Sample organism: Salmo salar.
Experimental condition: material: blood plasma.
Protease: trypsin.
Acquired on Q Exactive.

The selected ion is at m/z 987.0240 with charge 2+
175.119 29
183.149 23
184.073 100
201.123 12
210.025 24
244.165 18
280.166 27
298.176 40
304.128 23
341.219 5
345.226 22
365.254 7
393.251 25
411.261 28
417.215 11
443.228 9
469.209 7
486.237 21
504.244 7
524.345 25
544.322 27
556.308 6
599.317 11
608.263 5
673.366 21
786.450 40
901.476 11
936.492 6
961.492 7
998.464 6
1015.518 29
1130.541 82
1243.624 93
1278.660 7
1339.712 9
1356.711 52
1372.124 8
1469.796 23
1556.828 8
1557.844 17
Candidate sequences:
1) (+43.01)-YPLSLLIDNDLEAQVAR (fair)
Neutral mass: 1972.033 Da
Peak identities: y1 = 175.119, LS internal = 201.123, PLS-H2O internal = 280.166, PLS internal = 298.176, b2 = 304.128, y3 = 345.226, PLSL internal = 411.261, b3 = 417.215, b4-H2O = 486.237, b4 = 504.244, PLSLL internal = 524.345, y5 = 544.322, b5-H2O = 599.317, y6 = 673.366, y7 = 786.450, y8 = 901.476, y9 = 1015.518, y10 = 1130.541, y11 = 1243.624, y12 = 1356.711, y13 = 1469.796, y14 = 1556.828